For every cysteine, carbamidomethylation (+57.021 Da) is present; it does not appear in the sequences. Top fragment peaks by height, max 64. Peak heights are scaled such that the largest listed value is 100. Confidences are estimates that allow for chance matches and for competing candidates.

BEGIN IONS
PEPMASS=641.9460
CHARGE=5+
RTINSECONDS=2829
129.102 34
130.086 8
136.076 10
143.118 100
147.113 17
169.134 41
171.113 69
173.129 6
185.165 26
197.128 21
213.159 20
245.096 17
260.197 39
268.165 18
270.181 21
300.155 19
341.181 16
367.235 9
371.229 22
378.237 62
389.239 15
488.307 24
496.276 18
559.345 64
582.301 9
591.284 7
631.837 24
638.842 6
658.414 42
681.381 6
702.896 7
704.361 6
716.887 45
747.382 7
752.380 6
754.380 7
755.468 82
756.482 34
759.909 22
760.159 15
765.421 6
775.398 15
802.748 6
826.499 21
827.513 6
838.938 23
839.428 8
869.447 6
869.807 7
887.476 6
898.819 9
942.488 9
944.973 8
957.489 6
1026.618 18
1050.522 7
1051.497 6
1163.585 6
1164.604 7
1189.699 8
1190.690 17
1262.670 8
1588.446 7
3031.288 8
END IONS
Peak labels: 129.102 y1-18, 130.086 y1-17, 136.076 immonium Y, 143.118 a2, 147.113 y1, 169.134 VP-28 internal, 171.113 b2, 185.165 VL-28 internal, 197.128 VP internal, 213.159 VL internal, 245.096 PM[Oxidation] internal, 260.197 y2, 268.165 APV internal, 270.181 b3, 300.155 AVE internal, 341.181 PDK internal, 367.235 PVAV internal, 371.229 y3-18, 378.237 y7^2, 389.239 y3, 488.307 y4, 496.276 PVAVE internal, 559.345 y5, 638.842 b12^2, 658.414 y6, 704.361 PDKYSL internal, 716.887 b14^2, 755.468 y7, 765.421 b15^2, 826.499 y8, 838.938 b16^2, 944.973 b18^2, 1026.618 y10
First choice: AVVLMSHLGRPDGVPM[Oxidation]PDKYSLAPVAVELK 0.99
Modified residues: oxidation on M16
Mass error: -3.2 ppm
Intensity explained: 76%
Protein's organism: Homo sapiens
Precursor neutral mass: 3204.694 Da

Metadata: The biological source of the sample is Homo sapiens. Digested with trypsin. Fragment ions were generated by HCD.